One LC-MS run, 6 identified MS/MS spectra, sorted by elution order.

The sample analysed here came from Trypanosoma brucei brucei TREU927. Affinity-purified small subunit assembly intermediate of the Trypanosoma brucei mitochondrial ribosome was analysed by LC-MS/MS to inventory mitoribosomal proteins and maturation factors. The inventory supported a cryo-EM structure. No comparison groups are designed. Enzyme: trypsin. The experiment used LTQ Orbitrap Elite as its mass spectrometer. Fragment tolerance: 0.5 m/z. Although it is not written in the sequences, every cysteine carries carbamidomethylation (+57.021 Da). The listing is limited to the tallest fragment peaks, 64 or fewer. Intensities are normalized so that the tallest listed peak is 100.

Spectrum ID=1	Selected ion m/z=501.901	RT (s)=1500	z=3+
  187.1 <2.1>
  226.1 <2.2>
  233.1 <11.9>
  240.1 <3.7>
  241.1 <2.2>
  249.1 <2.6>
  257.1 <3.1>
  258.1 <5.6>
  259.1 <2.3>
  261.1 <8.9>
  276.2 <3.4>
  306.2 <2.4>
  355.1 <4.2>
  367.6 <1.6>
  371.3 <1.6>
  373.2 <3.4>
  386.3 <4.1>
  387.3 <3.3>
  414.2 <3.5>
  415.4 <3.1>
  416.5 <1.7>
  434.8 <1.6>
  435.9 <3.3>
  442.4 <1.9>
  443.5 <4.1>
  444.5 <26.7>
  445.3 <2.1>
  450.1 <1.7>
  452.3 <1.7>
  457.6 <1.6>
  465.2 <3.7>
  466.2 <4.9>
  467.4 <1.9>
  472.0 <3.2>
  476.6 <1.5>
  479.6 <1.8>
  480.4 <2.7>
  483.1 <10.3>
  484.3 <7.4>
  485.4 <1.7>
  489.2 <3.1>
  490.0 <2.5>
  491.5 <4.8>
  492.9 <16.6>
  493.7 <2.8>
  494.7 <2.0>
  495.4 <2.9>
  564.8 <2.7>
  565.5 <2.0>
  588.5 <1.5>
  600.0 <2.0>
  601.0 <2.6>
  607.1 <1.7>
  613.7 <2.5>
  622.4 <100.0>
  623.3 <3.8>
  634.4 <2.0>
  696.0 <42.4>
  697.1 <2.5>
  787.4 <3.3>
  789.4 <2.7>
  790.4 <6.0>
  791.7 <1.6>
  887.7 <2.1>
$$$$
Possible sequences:
  IFDEEHVQAEMR - almost certain, 99%
Mods: none; Species: Trypanosoma brucei; Residues whose order the peaks leave open: E4-H6, V7-E10, M11-R12
Marked peaks:
306.2,y(2)
564.8,y(9)^2
622.4,y(10)^2
696.0,y(11)^2
261.1,b(2)
386.3,b(6)^2
489.2,y(4)-NH3
233.1,a(2)

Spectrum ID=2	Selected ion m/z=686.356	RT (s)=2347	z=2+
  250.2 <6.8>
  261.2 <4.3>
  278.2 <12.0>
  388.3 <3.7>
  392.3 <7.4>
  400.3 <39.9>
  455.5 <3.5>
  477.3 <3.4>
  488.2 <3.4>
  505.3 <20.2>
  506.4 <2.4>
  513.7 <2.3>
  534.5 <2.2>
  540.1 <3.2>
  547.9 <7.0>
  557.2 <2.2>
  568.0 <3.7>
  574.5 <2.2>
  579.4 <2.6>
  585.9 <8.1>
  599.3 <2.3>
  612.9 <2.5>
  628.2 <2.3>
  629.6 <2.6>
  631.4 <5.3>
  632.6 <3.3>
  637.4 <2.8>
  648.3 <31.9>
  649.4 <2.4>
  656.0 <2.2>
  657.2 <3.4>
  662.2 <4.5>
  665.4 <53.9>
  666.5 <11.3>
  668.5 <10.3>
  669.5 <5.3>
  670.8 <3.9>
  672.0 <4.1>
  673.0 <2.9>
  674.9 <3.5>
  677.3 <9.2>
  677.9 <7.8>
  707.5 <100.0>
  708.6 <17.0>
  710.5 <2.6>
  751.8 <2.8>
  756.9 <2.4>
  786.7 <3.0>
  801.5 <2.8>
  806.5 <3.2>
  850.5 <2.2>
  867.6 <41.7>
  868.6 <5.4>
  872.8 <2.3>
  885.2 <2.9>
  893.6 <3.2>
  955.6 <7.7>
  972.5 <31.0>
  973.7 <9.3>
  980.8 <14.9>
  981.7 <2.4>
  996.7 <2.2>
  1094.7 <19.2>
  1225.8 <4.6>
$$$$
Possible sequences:
  NYNLCPPLPGVK - almost certain, 99%
Mods: only the fixed ones; Species: Trypanosoma brucei; Residues whose order the peaks leave open: P6-L8, P9-V11
Marked peaks:
400.3,y(4)
707.5,y(7)
867.6,y(8)
980.8,y(9)
1094.7,y(10)
547.9,y(10)^2
629.6,y(11)^2
278.2,b(2)
392.3,b(3)
505.3,b(4)
665.4,b(5)
972.5,b(8)
1225.8,b(11)
850.5,y(8)-NH3
261.2,b(2)-NH3
648.3,b(5)-NH3
955.6,b(8)-NH3
250.2,a(2)
477.3,a(4)
637.4,a(5)
677.3,p-H2O^2
506.4,b(4)+i
649.4,b(5)-NH3+i
666.5,b(5)+i
708.6,y(7)+i
868.6,y(8)+i
973.7,b(8)+i
981.7,y(9)+i

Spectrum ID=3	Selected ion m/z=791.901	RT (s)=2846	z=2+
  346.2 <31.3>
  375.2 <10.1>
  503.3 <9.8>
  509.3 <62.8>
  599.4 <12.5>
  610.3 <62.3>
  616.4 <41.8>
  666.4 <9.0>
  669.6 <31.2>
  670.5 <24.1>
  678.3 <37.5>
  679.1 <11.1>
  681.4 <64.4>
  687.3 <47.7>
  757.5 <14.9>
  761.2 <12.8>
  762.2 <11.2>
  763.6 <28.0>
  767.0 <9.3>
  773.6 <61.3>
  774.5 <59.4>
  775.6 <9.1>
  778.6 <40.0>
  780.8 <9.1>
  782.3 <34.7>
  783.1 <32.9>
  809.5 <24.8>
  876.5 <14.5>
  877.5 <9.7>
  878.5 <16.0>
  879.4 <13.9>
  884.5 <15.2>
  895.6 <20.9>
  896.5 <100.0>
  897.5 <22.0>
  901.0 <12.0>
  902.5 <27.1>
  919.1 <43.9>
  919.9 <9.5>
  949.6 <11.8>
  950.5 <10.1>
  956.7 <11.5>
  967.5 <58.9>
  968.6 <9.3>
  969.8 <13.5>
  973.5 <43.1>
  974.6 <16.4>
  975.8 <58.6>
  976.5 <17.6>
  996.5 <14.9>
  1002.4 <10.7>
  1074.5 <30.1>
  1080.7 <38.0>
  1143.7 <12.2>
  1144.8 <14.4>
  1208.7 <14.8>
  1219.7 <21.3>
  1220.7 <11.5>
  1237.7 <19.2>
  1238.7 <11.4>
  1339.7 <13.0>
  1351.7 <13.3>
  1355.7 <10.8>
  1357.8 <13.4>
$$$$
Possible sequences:
  NIFQLASQATYNGR - almost certain, 99%
Mods: none; Species: Trypanosoma brucei; Residues whose order the peaks leave open: N1-I2, G13-R14
Marked peaks:
346.2,y(3)
509.3,y(4)
610.3,y(5)
681.4,y(6)
809.5,y(7)
896.5,y(8)
967.5,y(9)
1080.7,y(10)
1208.7,y(11)
1355.7,y(12)
678.3,y(12)^2
375.2,b(3)
503.3,b(4)
616.4,b(5)
687.3,b(6)
902.5,b(8)
973.5,b(9)
1074.5,b(10)
1237.7,b(11)
1351.7,b(12)
878.5,y(8)-H2O
599.4,b(5)-NH3
757.5,b(7)-NH3
884.5,b(8)-H2O
1219.7,b(11)-H2O
897.5,y(8)+i
968.6,y(9)+i
974.6,b(9)+i
1238.7,b(11)+i

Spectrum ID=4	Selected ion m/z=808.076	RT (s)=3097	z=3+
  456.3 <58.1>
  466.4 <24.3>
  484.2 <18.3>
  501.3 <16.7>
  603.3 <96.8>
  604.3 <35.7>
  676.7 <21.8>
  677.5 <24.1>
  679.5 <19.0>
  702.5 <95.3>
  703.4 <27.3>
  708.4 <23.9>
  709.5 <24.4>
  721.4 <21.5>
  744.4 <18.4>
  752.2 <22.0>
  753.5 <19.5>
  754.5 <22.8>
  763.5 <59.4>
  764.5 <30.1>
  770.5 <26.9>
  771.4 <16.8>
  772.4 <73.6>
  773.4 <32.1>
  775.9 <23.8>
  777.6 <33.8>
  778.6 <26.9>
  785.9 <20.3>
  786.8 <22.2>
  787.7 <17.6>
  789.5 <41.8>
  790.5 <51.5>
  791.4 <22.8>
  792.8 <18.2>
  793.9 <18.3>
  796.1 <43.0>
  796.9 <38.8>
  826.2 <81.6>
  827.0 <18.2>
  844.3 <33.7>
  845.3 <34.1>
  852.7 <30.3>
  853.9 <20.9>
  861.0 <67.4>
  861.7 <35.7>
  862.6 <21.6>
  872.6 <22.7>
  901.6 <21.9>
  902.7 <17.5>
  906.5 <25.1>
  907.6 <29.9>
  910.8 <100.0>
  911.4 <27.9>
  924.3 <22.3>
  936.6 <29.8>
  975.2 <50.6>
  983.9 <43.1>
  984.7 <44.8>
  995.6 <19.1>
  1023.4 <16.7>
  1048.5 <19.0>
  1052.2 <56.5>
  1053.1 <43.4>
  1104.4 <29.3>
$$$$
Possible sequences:
  DGVKNEEPPPLMENGIVFPSPR - highly likely, 90%
Mods: none; Species: Trypanosoma brucei; Residues whose order the peaks leave open: D1-E7, P9-N14, G15-I16, P19-R22
Marked peaks:
456.3,y(4)
603.3,y(5)
702.5,y(6)
872.6,y(8)
777.6,y(14)^2
826.2,y(15)^2
772.4,b(7)
775.9,b(14)^2
861.0,b(16)^2
910.8,b(17)^2
983.9,b(18)^2
754.5,b(7)-H2O
604.3,y(5)+i
703.4,y(6)+i
773.4,b(7)+i

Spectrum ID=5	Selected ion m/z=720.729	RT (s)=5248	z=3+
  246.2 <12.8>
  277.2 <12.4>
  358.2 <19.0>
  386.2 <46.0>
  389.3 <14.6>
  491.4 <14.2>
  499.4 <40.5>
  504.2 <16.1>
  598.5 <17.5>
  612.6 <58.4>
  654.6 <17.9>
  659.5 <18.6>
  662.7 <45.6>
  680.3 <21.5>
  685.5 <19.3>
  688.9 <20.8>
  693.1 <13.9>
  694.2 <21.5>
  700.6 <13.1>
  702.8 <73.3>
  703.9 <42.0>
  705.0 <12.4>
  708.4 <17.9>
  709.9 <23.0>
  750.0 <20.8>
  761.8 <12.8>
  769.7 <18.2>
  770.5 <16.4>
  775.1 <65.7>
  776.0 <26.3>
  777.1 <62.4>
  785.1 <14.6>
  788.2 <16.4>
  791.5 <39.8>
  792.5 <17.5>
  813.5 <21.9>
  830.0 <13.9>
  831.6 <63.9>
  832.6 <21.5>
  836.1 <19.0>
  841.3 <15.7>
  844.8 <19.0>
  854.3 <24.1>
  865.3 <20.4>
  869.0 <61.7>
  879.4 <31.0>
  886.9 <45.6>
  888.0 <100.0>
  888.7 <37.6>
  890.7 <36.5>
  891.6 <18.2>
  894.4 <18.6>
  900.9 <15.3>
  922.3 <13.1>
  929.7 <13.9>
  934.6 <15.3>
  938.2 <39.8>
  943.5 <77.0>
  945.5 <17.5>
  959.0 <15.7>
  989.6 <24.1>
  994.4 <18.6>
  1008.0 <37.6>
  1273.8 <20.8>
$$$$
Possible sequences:
  ATNVILPTDFVVVECLLEK - almost certain, 99%
Mods: only the fixed ones; Species: Trypanosoma brucei; Residues whose order the peaks leave open: A1-V4, P7-V11
Marked peaks:
389.3,y(3)
662.7,y(5)
791.5,y(6)
890.7,y(7)
989.6,y(8)
775.1,y(13)^2
831.6,y(14)^2
888.0,y(15)^2
386.2,b(4)
499.4,b(5)
612.6,b(6)
685.5,b(13)^2
750.0,b(14)^2
830.0,b(15)^2
886.9,b(16)^2
943.5,b(17)^2
1008.0,b(18)^2
792.5,y(6)+i
891.6,y(7)+i

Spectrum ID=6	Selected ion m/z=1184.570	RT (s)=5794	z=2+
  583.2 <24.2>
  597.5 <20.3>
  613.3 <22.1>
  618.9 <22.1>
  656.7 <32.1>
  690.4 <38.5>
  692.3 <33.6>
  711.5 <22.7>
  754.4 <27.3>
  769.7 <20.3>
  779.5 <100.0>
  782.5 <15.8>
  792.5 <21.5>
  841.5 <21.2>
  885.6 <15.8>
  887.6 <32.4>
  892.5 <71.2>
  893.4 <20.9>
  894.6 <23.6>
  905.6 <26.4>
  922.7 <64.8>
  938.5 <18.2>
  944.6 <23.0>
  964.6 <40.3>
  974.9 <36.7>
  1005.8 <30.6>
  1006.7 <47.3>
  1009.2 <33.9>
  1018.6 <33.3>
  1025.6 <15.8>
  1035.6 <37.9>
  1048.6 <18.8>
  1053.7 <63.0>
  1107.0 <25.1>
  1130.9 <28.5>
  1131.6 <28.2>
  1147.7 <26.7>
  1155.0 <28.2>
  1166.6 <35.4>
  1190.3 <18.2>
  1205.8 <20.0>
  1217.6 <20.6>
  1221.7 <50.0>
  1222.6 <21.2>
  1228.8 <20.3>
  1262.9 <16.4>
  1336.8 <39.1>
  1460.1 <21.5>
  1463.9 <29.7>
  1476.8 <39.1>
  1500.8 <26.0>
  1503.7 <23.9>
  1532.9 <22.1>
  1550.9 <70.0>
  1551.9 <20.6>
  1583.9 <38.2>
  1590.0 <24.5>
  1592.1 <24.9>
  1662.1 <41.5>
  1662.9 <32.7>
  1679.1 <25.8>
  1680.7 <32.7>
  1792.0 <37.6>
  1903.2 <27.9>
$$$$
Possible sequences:
  SFVADAVQSEIDTLISDEMAAR - highly likely, 90%
Mods: none; Species: Trypanosoma brucei; Residues whose order the peaks leave open: S1-V7, E10-I11, E18-R22
Marked peaks:
692.3,y(6)
779.5,y(7)
892.5,y(8)
1005.8,y(9)
1221.7,y(11)
1463.9,y(13)
1550.9,y(14)
1679.1,y(15)
690.4,b(7)
905.6,b(9)
1147.7,b(11)
1262.9,b(12)
1476.8,b(14)
1590.0,b(15)
1792.0,b(17)
1532.9,y(14)-H2O
887.6,b(9)-H2O
893.4,y(8)+i
1222.6,y(11)+i
1551.9,y(14)+i